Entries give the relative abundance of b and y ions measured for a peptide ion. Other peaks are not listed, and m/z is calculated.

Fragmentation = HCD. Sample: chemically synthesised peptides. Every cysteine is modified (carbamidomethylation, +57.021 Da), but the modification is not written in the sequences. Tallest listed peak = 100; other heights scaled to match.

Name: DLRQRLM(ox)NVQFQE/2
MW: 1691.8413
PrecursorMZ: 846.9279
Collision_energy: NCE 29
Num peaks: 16
148.06 2 y1+
229.12 4 b2+
385.22 5 b3+
423.19 9 y3+
513.28 1 b4+
522.27 2 b8++
551.25 4 y4+
571.81 5 b9++
635.84 5 b10++
669.38 4 b5+
709.37 5 b11++
732.87 5 y11++
764.36 1 y6+
773.40 16 b12++
789.41 100 y12++
1308.64 1 y10+

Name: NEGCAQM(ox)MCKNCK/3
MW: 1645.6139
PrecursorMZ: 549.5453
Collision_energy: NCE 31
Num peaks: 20
147.11 5 y1+
244.09 22 b2+
301.11 4 b3+
307.14 7 y2+
355.16 3 y5++
420.68 3 y6++
421.19 11 y3+
494.20 11 y7++
532.18 7 b5+
549.28 18 y4+
558.23 19 y8++
593.75 39 y9++
673.76 21 y10++
702.27 100 y11++
709.31 9 y5+
766.79 9 y12++
840.35 8 y6+
987.39 7 y7+
1115.45 2 y8+
1186.48 2 y9+

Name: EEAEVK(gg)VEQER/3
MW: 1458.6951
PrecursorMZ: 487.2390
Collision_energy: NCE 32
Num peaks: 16
175.12 21 y1+
259.09 10 b2+
304.16 15 y2+
330.13 4 b3+
330.67 2 y5++
432.22 57 y3+
451.74 29 y6++
459.17 5 b4+
501.27 18 y7++
558.24 2 b5+
561.26 100 y4+
601.31 3 y9++
643.30 3 b10++
660.33 77 y5+
902.47 11 y6+
1001.54 3 y7+

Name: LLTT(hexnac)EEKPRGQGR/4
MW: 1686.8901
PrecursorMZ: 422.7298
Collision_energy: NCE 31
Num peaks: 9
175.12 8 y1+
227.18 75 b2+
328.22 10 b3+
335.69 19 y6++
399.74 66 y7++
417.22 7 y4+
464.26 60 y8++
528.78 100 y9++
670.37 8 y6+

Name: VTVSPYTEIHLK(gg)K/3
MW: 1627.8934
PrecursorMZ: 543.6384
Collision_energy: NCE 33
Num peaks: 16
147.11 18 y1+
201.12 51 b2+
320.20 8 y4++
389.25 20 y2+
491.79 8 y7++
502.33 26 y3+
573.32 15 y8++
621.85 100 y9++
639.39 34 y4+
665.36 60 y10++
714.90 6 y11++
752.48 21 y5+
881.52 14 y6+
982.57 54 y7+
1145.63 23 y8+
1242.68 16 y9+

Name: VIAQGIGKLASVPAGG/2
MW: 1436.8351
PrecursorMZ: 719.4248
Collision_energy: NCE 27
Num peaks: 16
204.10 3 y3+
213.16 10 b2+
284.20 3 b3+
301.15 100 y4+
400.22 4 y5+
412.26 2 b4+
469.28 3 b5+
582.36 5 b6+
639.38 1 b7+
856.49 5 y10+
880.56 2 b9+
951.60 3 b10+
1026.59 4 y12+
1038.63 3 b11+
1137.70 16 b12+
1225.69 3 y14+

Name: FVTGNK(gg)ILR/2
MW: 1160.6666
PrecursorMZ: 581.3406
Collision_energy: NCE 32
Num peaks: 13
175.12 13 y1+
247.14 15 b2+
288.20 9 y2+
348.19 3 b3+
379.24 2 y5++
407.75 3 y6++
458.27 17 y7++
507.81 3 y8++
643.42 6 y4+
757.47 7 y5+
814.49 28 y6+
915.54 100 y7+
1014.61 4 y8+

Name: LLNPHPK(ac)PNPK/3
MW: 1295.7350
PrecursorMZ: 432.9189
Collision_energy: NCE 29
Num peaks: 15
147.11 4 y1+
227.18 13 b2+
228.13 7 y4++
244.17 24 y2+
341.22 1 b3+
361.71 27 y6++
430.24 100 y7++
455.26 25 y4+
478.77 47 y8++
535.79 20 y9++
592.33 46 y10++
625.37 4 y5+
722.42 88 y6+
859.48 7 y7+
956.53 8 y8+

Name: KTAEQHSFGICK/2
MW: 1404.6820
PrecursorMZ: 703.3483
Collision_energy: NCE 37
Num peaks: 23
147.11 19 y1+
230.15 4 b2+
307.14 100 y2+
391.69 7 b7++
420.23 7 y3+
430.23 3 b4+
477.25 21 y4+
493.74 10 b9++
624.32 19 y5+
630.30 4 b11++
639.30 6 y11++
695.35 10 b6+
711.35 29 y6+
782.38 6 b7+
848.41 20 y7+
929.45 5 b8+
976.47 5 y8+
986.47 15 b9+
1099.55 13 b10+
1105.51 5 y9+
1176.55 12 y10+
1259.58 7 b11+
1277.59 10 y11+

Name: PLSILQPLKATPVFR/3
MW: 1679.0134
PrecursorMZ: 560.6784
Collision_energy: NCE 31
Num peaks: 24
175.12 5 y1+
211.14 35 b2+
259.66 2 y4++
298.18 13 b3+
322.19 1 y2+
409.75 7 y7++
411.26 6 b4+
514.82 28 y9++
518.31 16 y4+
524.34 5 b5+
531.34 1 b10++
578.85 4 y10++
619.36 9 y5+
635.39 15 y11++
652.40 10 b6+
690.39 22 y6+
691.93 10 y12++
735.45 100 y13++
791.99 34 y14++
818.49 12 y7+
862.54 1 b8+
931.57 2 y8+
1028.63 28 y9+
1156.68 3 y10+

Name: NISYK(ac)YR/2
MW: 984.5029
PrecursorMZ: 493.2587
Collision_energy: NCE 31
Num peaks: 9
175.12 5 y1+
228.13 10 b2+
315.17 2 b3+
336.18 1 y4++
338.18 5 y2+
508.29 8 y3+
671.35 16 y4+
758.38 100 y5+
871.47 2 y6+

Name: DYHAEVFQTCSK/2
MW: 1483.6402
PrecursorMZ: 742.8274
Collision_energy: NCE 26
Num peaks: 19
147.11 11 y1+
234.14 14 y2+
394.18 13 y3+
416.16 64 b3+
487.19 26 b4+
495.22 17 y4+
603.78 100 y10++
616.24 32 b5+
623.28 11 y5+
685.31 21 y11++
715.30 24 b6+
770.35 30 y6+
862.37 14 b7+
869.42 23 y7+
990.43 7 b8+
998.46 38 y8+
1069.50 68 y9+
1091.48 4 b9+
1206.56 9 y10+